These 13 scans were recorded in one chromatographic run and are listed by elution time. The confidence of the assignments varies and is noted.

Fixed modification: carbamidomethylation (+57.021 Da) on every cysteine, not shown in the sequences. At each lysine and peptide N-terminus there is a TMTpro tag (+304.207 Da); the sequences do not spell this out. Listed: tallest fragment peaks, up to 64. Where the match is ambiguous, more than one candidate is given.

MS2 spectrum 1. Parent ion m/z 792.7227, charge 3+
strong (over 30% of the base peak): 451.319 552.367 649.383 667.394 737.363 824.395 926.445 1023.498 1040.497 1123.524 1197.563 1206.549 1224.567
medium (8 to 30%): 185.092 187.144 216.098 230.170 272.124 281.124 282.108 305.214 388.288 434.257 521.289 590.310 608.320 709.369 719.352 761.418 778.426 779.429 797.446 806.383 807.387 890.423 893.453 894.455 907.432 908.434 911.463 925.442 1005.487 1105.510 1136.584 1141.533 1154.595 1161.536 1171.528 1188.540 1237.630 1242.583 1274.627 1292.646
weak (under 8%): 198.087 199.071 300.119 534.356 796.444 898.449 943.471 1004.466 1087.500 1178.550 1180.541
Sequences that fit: none found

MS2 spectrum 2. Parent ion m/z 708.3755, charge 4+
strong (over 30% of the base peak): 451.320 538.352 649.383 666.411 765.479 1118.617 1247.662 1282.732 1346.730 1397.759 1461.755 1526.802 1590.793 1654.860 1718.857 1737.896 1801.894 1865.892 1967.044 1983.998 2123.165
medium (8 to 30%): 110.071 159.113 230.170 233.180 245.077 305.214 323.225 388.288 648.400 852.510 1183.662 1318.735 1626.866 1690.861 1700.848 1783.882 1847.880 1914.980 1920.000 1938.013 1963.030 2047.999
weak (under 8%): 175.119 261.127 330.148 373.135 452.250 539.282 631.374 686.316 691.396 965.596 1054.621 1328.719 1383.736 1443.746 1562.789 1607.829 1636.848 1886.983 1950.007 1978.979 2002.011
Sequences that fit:
1. MSM(+31.99)KEVDEQM(+15.99)LSVQSK	0.75
2. M(+31.99)SMKEVDEQM(+15.99)LSVQSK	0.10
Localization is not certain.
From protein: Tubulin beta chain (Tubb4a, A6KQR9)
Organism: Rattus norvegicus
Fragment assignments for the leading candidate:
* 245.077 = internal DE
* 261.127 = internal M(+15.99)L
* 305.214 = tag ion
* 373.135 = internal DEQ
* 451.320 = y1
* 538.352 = y2
* 648.400 = y3-18
* 649.383 = y3-17
* 666.411 = y3
* 686.316 = b3
* 765.479 = y4
* 852.510 = y5
* 965.596 = y6
* 1118.617 = b4
* 1247.662 = b5
* 1318.735 = a6
* 1328.719 = b6-18
* 1346.730 = b6
* 1443.746 = b7-18
* 1461.755 = b7
* 1590.793 = b8
* 1690.861 = a9
* 1700.848 = b9-18
* 1718.857 = b9
* 1801.894 = b10-64
* 1847.880 = b10-18
* 1865.892 = b10
* 1914.980 = b11-64
* 1978.979 = b11
* 2002.011 = b12-64
* 2047.999 = b12-18

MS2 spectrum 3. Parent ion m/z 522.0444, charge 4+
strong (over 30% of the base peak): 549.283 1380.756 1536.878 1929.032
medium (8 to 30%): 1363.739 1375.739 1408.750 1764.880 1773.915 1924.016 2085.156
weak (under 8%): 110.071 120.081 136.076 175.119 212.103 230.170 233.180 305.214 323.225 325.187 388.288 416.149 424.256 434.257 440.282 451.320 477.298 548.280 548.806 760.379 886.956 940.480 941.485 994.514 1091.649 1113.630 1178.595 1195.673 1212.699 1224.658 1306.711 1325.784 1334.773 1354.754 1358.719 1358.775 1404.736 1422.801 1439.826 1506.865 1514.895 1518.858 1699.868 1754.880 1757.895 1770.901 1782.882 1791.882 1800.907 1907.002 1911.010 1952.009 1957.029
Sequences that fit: no confident match

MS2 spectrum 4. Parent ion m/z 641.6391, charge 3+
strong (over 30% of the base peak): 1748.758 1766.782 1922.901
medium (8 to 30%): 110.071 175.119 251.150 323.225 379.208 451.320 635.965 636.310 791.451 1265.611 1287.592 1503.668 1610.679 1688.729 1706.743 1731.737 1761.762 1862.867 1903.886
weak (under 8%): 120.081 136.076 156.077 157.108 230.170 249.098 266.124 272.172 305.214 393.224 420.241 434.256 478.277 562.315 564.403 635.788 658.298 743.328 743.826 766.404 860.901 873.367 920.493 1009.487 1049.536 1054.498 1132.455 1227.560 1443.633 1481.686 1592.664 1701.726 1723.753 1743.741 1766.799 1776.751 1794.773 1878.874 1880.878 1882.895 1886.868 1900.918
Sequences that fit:
1. DTDSEEEIREAFR with a sodium ion in place of a proton (+21.982 Da); the site is not settled	0.90
Fragment assignments:
* 120.081 = imm F
* 157.108 = y1-18
* 175.119 = y1
* 305.214 = tag ion
* 393.224 = y3
* 420.241 = b1
* 635.788 = y10-17^2
* 635.965 = p-17^3
* 636.310 = b3
* 743.328 = y12-18^2
* 743.826 = y12-17^2
* 791.451 = y6
* 920.493 = y7
* 1054.498 = y8-17
* 1132.455 = b7
* 1287.592 = y10
* 1503.668 = y12
* 1922.901 = p

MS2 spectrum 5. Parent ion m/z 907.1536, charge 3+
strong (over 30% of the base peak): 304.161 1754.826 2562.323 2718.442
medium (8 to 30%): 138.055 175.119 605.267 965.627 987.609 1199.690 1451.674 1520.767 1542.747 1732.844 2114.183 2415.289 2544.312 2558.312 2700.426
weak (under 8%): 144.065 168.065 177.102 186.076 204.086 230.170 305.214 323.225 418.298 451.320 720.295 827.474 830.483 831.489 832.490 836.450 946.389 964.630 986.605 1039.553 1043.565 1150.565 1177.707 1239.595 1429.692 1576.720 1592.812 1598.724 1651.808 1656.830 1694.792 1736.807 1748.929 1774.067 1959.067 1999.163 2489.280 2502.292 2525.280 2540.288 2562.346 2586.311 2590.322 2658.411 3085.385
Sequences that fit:
1. IKDPDAAKPEDWDER with a sodium ion in place of a proton (+21.982 Da) (unlocalised)	0.90
From protein: Calreticulin (Calr, P18418)
Organism: Rattus norvegicus
Fragment assignments:
* 175.119 = y1
* 304.161 = y2
* 305.214 = tag ion
* 418.298 = b1
* 605.267 = y4
* 720.295 = y5
* 946.389 = y7
* 965.627 = b3
* 1199.690 = b5
* 1520.767 = y10
* 1736.807 = y12-18
* 1754.826 = y12
* 1774.067 = b8

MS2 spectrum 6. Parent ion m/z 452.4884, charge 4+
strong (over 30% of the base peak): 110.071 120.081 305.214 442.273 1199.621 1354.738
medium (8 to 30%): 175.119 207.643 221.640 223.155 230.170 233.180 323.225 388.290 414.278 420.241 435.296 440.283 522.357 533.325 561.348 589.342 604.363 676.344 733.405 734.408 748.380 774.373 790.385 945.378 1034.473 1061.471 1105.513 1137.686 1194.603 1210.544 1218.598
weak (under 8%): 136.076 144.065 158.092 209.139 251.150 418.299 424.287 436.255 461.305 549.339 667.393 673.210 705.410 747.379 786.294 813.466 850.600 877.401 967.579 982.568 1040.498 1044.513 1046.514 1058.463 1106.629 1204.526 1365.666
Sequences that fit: none found

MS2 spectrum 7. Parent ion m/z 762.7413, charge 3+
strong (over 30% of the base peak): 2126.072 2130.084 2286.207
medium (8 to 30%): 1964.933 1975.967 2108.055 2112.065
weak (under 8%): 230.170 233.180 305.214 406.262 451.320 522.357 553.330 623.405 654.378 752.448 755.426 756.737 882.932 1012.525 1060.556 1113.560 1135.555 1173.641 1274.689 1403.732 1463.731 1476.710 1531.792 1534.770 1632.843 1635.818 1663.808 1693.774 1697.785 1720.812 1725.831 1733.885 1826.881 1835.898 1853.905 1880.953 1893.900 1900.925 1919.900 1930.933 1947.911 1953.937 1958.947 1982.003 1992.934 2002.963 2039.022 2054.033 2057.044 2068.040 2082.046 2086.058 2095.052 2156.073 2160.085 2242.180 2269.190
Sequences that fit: none found

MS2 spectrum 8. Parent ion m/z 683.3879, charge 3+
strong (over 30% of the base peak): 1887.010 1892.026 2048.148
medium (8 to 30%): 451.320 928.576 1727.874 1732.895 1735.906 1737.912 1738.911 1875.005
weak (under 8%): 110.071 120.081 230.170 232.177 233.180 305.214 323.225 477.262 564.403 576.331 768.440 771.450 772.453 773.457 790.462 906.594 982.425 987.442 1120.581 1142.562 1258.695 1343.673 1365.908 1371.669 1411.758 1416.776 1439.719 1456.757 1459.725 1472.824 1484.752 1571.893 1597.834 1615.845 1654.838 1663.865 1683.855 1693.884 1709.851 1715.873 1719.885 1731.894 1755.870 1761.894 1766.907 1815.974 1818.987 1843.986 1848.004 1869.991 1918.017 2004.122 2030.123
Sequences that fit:
1. GDVTITNDGATILK plus a sodium ion in place of a proton (+21.982 Da), site not determined	0.40
Fragment assignments:
* 305.214 = tag ion
* 451.320 = y1
* 477.262 = b2
* 564.403 = y2
* 576.331 = b3
* 772.453 = b5-18
* 790.462 = b5
* 906.594 = y6
* 1142.562 = b8
* 1258.695 = y9
* 1343.673 = a11
* 1371.669 = b11
* 1456.757 = a12
* 1472.824 = y11
* 1484.752 = b12
* 1571.893 = y12
* 1597.834 = b13
* 2048.148 = p

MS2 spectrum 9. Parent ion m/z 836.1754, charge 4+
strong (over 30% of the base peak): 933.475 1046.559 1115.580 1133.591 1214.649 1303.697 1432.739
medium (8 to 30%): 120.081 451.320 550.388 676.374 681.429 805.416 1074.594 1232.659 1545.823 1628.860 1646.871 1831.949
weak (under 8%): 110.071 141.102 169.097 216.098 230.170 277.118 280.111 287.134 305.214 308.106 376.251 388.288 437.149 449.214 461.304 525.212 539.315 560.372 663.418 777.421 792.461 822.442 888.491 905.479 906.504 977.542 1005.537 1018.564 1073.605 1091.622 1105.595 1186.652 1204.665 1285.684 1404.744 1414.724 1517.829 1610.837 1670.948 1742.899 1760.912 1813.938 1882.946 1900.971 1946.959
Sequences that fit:
1. AYHEQLSVAEITNACFEPAN(-17.03)QMVK	0.40
2. AYHEQLSVAEITNACFEPANQ(-17.03)MVK	0.35
Localization is not certain.
Fragment assignments for the leading candidate:
* 110.071 = imm H
* 120.081 = imm F
* 141.102 = internal PA-28
* 169.097 = internal PA
* 216.098 = internal TN
* 277.118 = internal FE
* 280.111 = internal CF-28
* 287.134 = internal TNA
* 305.214 = tag ion
* 308.106 = internal CF
* 376.251 = b1
* 437.149 = internal CFE
* 451.320 = y1
* 525.212 = internal PAN(-17.03)QM
* 539.315 = b2
* 550.388 = y2
* 663.418 = y3-18
* 676.374 = b3
* 681.429 = y3
* 777.421 = a4
* 792.461 = y4-17
* 805.416 = b4
* 905.479 = a5
* 906.504 = y5
* 933.475 = b5
* 977.542 = y6
* 1018.564 = a6
* 1046.559 = b6
* 1074.594 = y7
* 1105.595 = a7
* 1115.580 = b7-18
* 1133.591 = b7
* 1204.665 = a8
* 1214.649 = b8-18
* 1232.659 = b8
* 1285.684 = b9-18
* 1303.697 = b9
* 1404.744 = a10
* 1414.724 = b10-18
* 1432.739 = b10
* 1517.829 = a11
* 1545.823 = b11
* 1628.860 = b12-18
* 1646.871 = b12
* 1742.899 = b13-18
* 1760.912 = b13
* 1813.938 = b14-18
* 1831.949 = b14

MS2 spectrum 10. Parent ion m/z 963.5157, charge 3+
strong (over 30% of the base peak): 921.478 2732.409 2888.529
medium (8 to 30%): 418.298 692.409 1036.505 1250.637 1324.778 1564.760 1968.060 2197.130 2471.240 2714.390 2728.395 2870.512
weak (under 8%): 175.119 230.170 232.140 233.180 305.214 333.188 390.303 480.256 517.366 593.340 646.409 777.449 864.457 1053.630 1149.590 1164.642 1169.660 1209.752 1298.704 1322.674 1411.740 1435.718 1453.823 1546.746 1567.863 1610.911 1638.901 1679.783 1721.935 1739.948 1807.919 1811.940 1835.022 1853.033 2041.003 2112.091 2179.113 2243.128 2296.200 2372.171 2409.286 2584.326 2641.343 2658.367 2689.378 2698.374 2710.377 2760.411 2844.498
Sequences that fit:
1. IVEMKDENATLDGGDVLFTGR	0.99
Mods: only the fixed ones
Bonds covered: 19 of 20
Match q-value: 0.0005
From protein: N(G),N(G)-dimethylarginine dimethylaminohydrolase 1 (Ddah1, O08557)
Organism: Rattus norvegicus
Fragment assignments:
* 175.119 = y1
* 232.140 = y2
* 305.214 = tag ion
* 333.188 = y3
* 390.303 = a1
* 418.298 = b1
* 480.256 = y4
* 517.366 = b2
* 593.340 = y5
* 646.409 = b3
* 692.409 = y6
* 777.449 = b4
* 864.457 = y8
* 921.478 = y9
* 1036.505 = y10
* 1149.590 = y11
* 1209.752 = b5
* 1250.637 = y12
* 1324.778 = b6
* 1435.718 = y14
* 1453.823 = b7
* 1546.746 = y15-18
* 1564.760 = y15
* 1567.863 = b8
* 1610.911 = a9
* 1638.901 = b9
* 1679.783 = y16
* 1721.935 = b10-18
* 1739.948 = b10
* 1835.022 = b11-18
* 1853.033 = b11
* 1968.060 = b12
* 2112.091 = y17
* 2179.113 = b15-18
* 2197.130 = b15
* 2243.128 = y18
* 2296.200 = b16
* 2372.171 = y19
* 2409.286 = b17
* 2471.240 = y20
* 2888.529 = p

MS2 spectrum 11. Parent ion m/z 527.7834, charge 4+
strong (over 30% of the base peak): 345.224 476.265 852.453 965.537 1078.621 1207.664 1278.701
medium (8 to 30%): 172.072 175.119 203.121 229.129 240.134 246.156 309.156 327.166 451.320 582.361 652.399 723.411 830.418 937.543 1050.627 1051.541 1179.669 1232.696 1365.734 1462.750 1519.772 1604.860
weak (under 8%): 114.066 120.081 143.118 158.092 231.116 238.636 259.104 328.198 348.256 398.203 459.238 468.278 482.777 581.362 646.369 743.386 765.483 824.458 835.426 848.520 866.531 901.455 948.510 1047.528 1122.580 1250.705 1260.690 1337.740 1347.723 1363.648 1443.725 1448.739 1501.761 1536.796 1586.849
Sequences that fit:
1. RFDEILEASD(-18.01)GIMVAR	0.80
2. RFDEILEAS(-18.01)DGIMVAR	0.10
Localization is not certain.
Fragment assignments for the leading candidate:
* 120.081 = imm F
* 158.092 = y1-17
* 175.119 = y1
* 203.121 = internal MV-28
* 229.129 = y2-17
* 231.116 = internal MV
* 238.636 = y4^2
* 246.156 = y2
* 328.198 = y3-17
* 345.224 = y3
* 459.238 = y4-17
* 476.265 = y4
* 646.369 = y6
* 723.411 = b3
* 743.386 = y7
* 824.458 = a4
* 830.418 = y8
* 835.426 = b4-17
* 852.453 = b4
* 901.455 = y9
* 937.543 = a5
* 948.510 = b5-17
* 965.537 = b5
* 1050.627 = a6
* 1078.621 = b6
* 1179.669 = a7
* 1207.664 = b7
* 1250.705 = a8
* 1260.690 = b8-18
* 1278.701 = b8
* 1337.740 = a9
* 1347.723 = b9-18
* 1365.734 = b9
* 1462.750 = b10
* 1501.761 = b11-18
* 1519.772 = b11

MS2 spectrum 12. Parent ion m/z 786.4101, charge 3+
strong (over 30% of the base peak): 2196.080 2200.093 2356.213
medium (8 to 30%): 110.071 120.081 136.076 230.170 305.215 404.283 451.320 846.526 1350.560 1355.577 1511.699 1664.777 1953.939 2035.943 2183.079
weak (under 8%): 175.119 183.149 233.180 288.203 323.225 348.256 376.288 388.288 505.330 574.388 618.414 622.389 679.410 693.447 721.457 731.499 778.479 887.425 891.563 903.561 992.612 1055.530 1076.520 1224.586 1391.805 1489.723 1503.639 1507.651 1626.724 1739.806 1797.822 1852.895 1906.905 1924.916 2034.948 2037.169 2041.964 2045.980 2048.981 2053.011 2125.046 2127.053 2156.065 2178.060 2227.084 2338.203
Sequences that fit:
1. VTLLDGTEFSCDLEK + a sodium ion in place of a proton (+21.982 Da) (site open)	0.90
From protein: Erythrocyte membrane protein band 4.1-like 2 (Epb41l2, A0A0G2K162)
Organism: Rattus norvegicus
Fragment assignments:
* 120.081 = imm F
* 305.215 = tag ion
* 376.288 = a1
* 404.283 = b1
* 451.320 = y1
* 505.330 = b2
* 618.414 = b3
* 693.447 = y3
* 731.499 = b4
* 846.526 = b5
* 1224.586 = y7
* 1511.699 = y10
* 1626.724 = y11
* 1664.777 = b12
* 1739.806 = y12
* 1852.895 = y13
* 1906.905 = b14
* 1953.939 = y14

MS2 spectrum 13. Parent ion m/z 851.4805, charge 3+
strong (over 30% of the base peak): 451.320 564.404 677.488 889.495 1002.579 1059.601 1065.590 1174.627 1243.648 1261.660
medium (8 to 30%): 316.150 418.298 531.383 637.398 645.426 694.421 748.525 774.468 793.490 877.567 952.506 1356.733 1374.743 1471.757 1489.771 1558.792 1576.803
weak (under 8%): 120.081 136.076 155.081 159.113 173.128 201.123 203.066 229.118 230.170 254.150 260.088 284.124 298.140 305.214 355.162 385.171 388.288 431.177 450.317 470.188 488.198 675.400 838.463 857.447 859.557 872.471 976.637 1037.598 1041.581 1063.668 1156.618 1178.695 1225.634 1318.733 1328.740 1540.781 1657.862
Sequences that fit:
1. LLNEDLGDSLDSVEALLK	0.99
Mods: only the fixed ones
Bonds covered: 17 of 17
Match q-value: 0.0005
Fragment assignments:
* 173.128 = internal SL-28
* 201.123 = internal SL
* 203.066 = internal DS
* 229.118 = internal DL
* 260.088 = internal GDS
* 298.140 = internal DSL-18
* 305.214 = tag ion
* 316.150 = internal DSL
* 418.298 = b1
* 431.177 = internal DSLD
* 451.320 = y1
* 531.383 = b2
* 564.404 = y2
* 645.426 = b3
* 677.488 = y3
* 748.525 = y4
* 774.468 = b4
* 859.557 = y5-18
* 872.471 = b5-17
* 877.567 = y5
* 889.495 = b5
* 976.637 = y6
* 1002.579 = b6
* 1041.581 = b7-18
* 1059.601 = b7
* 1063.668 = y7
* 1156.618 = b8-18
* 1174.627 = b8
* 1178.695 = y8
* 1243.648 = b9-18
* 1261.660 = b9
* 1356.733 = b10-18
* 1374.743 = b10
* 1471.757 = b11-18
* 1489.771 = b11
* 1558.792 = b12-18
* 1576.803 = b12
* 1657.862 = b13-18

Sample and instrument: Taxon: Rattus norvegicus. Sample conditions: material: hippocampus; time: young adult (8 weeks old at start); tmt mix: ethanol gavage and water gavage rats; fraction: 24. For digestion, trypsin was used. Instrument: Q Exactive HF.